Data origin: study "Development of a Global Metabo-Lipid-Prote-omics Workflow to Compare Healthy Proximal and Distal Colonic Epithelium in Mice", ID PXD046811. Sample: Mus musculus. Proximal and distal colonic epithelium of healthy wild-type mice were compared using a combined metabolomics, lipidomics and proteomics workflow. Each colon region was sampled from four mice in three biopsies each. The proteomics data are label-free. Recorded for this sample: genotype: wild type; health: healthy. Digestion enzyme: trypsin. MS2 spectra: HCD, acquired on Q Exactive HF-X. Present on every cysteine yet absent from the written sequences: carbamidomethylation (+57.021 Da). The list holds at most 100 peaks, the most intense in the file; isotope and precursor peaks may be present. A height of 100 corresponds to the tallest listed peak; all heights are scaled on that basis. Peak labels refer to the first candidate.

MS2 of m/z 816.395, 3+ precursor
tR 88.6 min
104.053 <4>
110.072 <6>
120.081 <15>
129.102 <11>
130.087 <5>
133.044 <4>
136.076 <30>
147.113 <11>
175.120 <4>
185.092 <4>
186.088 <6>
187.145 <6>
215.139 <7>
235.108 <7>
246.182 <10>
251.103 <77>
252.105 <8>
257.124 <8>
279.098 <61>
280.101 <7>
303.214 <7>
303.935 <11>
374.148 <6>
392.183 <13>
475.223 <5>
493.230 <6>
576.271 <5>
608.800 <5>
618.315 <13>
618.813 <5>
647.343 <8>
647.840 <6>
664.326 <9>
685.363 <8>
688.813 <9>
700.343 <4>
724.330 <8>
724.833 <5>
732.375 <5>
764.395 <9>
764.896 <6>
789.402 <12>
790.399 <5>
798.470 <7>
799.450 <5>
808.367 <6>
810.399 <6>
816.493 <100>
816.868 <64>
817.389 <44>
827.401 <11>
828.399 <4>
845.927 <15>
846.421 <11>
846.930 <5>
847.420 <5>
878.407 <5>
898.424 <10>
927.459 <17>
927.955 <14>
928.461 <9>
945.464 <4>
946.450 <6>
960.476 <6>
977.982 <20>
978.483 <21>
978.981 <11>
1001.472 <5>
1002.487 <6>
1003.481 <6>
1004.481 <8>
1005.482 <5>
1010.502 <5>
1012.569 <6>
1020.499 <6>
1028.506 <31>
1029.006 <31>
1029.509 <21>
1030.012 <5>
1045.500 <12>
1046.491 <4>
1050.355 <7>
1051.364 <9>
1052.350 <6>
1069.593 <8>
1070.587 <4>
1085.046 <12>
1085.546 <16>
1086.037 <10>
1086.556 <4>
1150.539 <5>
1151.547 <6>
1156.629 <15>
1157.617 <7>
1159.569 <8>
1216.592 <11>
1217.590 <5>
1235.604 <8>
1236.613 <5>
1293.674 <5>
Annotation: 147.11 [y(1) +K] | 246.18 [y(2) +V] | 1012.57 [y(9)] | 1069.59 [y(10) +G] | 1156.63 [y(11) +S] | 1293.67 [y(12) +H] | 647.34 [y(12)^2] | 764.40 [y(14)^2 +SF] | 845.93 [y(15)^2 +Y] | 927.46 [y(16)^2 +Y] | 977.98 [y(17)^2 +T] | 1028.51 [y(18)^2 +T] | 1085.05 [y(19)^2 +L] | 279.10 [b(2) +DY] | 392.18 [b(3) +L] | 493.23 [b(4) +T] | 129.10 [y(1)-H2O] | 130.09 [y(1)-NH3] | 475.22 [b(4)-H2O] | 576.27 [b(5)-H2O] | 251.10 [a(2)] | 810.40 [precursor-H2O^3] | 187.15 [internal LT-CO] | 215.14 [internal LT] | 235.11 [internal SF] | 110.07 [H immonium] | 120.08 [F immonium] | 136.08 [Y immonium] | 252.11 [a(2) 13C] | 280.10 [b(2) 13C] | 647.84 [y(12)^2 13C] | 764.90 [y(14)^2 13C] | 846.42 [y(15)^2 13C] | 846.93 [y(15)^2 13C2] | 927.96 [y(16)^2 13C] | 928.46 [y(16)^2 13C2] | 978.48 [y(17)^2 13C] | 978.98 [y(17)^2 13C2] | 1029.01 [y(18)^2 13C] | 1029.51 [y(18)^2 13C2] | 1030.01 [y(18)^2 13C3] | 1070.59 [y(10) 13C] | 1085.55 [y(19)^2 13C]
Top candidate: DYLTTYYSFHSGPVAEQEIVK (99%)
Mods: none; Formula: C113H163N25O36; Calculated monoisotopic mass: 2446.1693 Da; Matched intensity: 52%; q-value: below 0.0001; Stretches of unproven order: D1-Y2, S8-F9, P13-I19